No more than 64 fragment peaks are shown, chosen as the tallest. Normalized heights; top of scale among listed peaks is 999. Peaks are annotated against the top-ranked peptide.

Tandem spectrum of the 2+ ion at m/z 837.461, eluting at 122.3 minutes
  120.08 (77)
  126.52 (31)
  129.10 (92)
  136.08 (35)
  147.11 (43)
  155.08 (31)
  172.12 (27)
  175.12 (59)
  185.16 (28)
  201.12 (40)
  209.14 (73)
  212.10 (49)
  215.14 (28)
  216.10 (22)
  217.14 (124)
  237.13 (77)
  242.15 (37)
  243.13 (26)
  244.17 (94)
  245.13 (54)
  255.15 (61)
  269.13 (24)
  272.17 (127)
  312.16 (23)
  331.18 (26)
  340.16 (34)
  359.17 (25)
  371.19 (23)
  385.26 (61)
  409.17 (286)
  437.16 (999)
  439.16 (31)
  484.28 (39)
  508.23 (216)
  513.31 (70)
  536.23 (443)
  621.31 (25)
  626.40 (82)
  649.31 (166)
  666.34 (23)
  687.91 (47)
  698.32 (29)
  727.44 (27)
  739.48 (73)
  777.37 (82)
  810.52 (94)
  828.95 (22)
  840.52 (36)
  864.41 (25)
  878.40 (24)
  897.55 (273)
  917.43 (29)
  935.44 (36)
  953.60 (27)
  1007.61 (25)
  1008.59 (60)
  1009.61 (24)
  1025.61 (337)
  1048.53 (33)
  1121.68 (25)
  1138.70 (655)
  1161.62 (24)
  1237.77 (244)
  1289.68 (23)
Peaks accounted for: 175.12 [y1] | 272.17 [y2] | 385.26 [y3] | 513.31 [y4] | 626.40 [y5] | 739.48 [y6] | 810.52 [y7] | 897.55 [y8] | 1025.61 [y9] | 1138.70 [y10] | 1237.77 [y11] | 687.91 [y12++] | 437.16 [b4] | 536.23 [b5] | 649.31 [b6] | 777.37 [b7] | 864.41 [b8] | 935.44 [b9] | 1048.53 [b10] | 1161.62 [b11] | 1289.68 [b12] | 255.15 [y2-NH3] | 1007.61 [y9-H2O] | 1008.59 [y9-NH3] | 1121.68 [y10-NH3] | 917.43 [b9-H2O] | 409.17 [a4] | 508.23 [a5] | 621.31 [a6] | 828.95 [precursor-NH3++] | 209.14 [internal-VH-CO] | 216.10 [internal-QS] | 237.13 [internal-VH] | 242.15 [internal-LQ]
Matches:
- C[Pyro-carbamidomethyl]GVHVLQSALLQLPR (70%)

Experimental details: Sample origin: Mus musculus. Sample details: genotype: wild type. The peptides come from proteins digested with trypsin. Fragmentation = HCD.